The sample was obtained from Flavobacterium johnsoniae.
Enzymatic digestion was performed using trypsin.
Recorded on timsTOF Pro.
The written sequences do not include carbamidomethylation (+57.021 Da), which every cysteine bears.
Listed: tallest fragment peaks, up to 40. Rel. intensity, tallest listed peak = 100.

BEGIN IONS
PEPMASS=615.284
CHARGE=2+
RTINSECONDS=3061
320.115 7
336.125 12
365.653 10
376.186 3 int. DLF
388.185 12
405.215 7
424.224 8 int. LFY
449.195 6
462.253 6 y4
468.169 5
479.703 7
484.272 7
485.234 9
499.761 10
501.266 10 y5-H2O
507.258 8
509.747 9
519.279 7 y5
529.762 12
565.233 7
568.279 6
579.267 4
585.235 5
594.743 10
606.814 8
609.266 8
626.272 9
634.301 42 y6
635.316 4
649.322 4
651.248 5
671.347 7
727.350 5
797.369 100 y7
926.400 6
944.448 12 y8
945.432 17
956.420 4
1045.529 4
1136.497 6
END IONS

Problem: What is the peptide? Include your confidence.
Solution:
1. GDLFYN(deam)GDISK (prob. 99%)

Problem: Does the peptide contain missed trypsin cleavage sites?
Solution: Missed cleavages: none.

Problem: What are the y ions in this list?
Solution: y4, y5, y6, y7 and y8.

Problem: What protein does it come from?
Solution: Starch-binding associating with outer membrane (SAMN05444388_10230, A0A1M5IBU1), residues 191 to 201.

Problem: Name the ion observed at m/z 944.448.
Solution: The ion at m/z 944.448 is y8, corresponding to the last 8 residues (FYNGDISK), charge 1+.